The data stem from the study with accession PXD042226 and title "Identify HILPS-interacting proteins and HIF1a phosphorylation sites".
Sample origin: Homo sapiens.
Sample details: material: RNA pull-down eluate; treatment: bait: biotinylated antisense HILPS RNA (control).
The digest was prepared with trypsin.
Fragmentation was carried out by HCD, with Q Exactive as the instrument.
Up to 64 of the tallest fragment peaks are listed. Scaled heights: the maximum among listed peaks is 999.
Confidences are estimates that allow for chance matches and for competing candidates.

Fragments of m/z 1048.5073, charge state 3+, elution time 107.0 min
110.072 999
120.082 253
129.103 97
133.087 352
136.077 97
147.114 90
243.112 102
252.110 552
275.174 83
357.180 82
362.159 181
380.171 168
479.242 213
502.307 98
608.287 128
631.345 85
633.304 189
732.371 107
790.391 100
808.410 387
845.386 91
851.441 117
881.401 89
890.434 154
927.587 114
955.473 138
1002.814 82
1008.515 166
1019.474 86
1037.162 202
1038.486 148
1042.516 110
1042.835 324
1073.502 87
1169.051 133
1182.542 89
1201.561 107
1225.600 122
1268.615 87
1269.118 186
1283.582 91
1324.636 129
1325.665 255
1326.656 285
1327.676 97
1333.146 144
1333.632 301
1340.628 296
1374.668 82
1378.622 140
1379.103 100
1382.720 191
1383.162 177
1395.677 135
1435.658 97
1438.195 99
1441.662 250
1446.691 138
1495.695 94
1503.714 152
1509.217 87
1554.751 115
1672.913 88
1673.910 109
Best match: HNQVESIFLSAIDMYGHQFC[+57.0215]IENLQK, carrying a sodium ion in place of a proton (+21.982 Da) at an undetermined site
Probability correct: 90%
Species: Homo sapiens
Observed mass: 3142.500 Da
Fragment annotation: 110.07 [imm H] | 120.08 [imm F] | 129.10 [y1-H2O] | 136.08 [imm Y] | 147.11 [y1] | 243.11 [int. NQ] | 252.11 [b2] | 275.17 [y2] | 357.18 [int. QVE] | 362.16 [b3-H2O] | 380.17 [b3] | 479.24 [b4] | 502.31 [y4] | 608.29 [b5] | 790.39 [b7-H2O] | 808.41 [b7] | 845.39 [y13^2+] | 955.47 [b8] | 1002.81 [y25^3+] | 1038.49 [y17^2+] | 1042.52 [p-H2O^3+] | 1042.84 [p-NH3^3+] | 1073.50 [y8] | 1201.56 [y9] | 1268.62 [y21^2+] | 1269.12 [y21^2+ isotope] | 1324.64 [y22-NH3^2+] | 1333.15 [y22^2+] | 1378.62 [b23^2+] | 1395.68 [y11] | 1438.20 [y24-NH3^2+] | 1446.69 [y24^2+] | 1503.71 [y25^2+]